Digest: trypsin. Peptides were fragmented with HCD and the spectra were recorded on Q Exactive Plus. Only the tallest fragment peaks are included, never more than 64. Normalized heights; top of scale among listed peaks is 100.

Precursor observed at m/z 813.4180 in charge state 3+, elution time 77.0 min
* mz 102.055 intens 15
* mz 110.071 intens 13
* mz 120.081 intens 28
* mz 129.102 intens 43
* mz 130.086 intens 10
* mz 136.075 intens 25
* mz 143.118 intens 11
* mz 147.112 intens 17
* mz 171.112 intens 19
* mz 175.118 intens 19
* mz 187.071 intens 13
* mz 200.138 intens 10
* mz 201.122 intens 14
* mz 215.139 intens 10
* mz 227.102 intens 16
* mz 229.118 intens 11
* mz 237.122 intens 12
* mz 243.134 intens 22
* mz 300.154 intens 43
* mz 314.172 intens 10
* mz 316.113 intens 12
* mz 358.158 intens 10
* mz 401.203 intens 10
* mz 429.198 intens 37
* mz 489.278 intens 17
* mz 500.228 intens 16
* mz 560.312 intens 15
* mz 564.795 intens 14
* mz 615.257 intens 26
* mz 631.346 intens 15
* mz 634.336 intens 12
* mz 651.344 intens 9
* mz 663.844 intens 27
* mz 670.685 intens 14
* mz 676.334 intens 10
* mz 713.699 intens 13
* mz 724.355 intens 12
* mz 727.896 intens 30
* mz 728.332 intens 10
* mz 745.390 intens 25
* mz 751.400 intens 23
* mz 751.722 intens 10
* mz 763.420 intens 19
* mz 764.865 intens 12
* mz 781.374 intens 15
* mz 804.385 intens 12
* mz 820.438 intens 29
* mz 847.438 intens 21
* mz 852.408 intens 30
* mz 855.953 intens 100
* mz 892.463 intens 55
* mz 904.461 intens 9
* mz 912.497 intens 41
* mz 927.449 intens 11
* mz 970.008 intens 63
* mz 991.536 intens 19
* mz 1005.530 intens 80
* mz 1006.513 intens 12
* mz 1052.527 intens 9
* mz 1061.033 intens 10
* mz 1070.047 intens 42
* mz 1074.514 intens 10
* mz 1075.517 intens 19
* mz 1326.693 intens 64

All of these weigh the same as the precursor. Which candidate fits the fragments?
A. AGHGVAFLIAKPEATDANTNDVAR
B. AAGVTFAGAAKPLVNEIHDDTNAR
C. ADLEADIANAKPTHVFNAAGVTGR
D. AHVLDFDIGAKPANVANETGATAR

C fits best. Matches among the b and y ions: 1 for A, 1 for B, 27 for C and 1 for D.

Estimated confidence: 99%
Annotated peaks: y1 at 175.118; y5 at 489.278; y6 at 560.312; y7 at 631.346; y8 at 745.390; y9 at 892.463; y10 at 991.536; y11 2+ at 564.795; y13 at 1326.693; y13 2+ at 663.844; y14 2+ at 727.896; y15 2+ at 763.420; y16 2+ at 820.438; y17 2+ at 855.953; y18 2+ at 912.497; y19 2+ at 970.008; y20 2+ at 1005.530; y21 2+ at 1070.047; y21 3+ at 713.699; y22 3+ at 751.400; b2 at 187.071; b3 at 300.154; b4 at 429.198; b5 at 500.228; b6 at 615.257; b7 at 728.332; b14 2+ at 724.355; b16 2+ at 847.438; b17 2+ at 904.461; y21-H2O 2+ at 1061.033; b8-H2O at 781.374; a4 at 401.203; internal AK at 200.138; internal VT at 201.122; internal LE-CO at 215.139; internal DL at 229.118; internal LE at 243.134; internal LEA at 314.172; internal EAD at 316.113; internal DLE at 358.158; immonium E at 102.055; immonium H at 110.071; immonium F at 120.081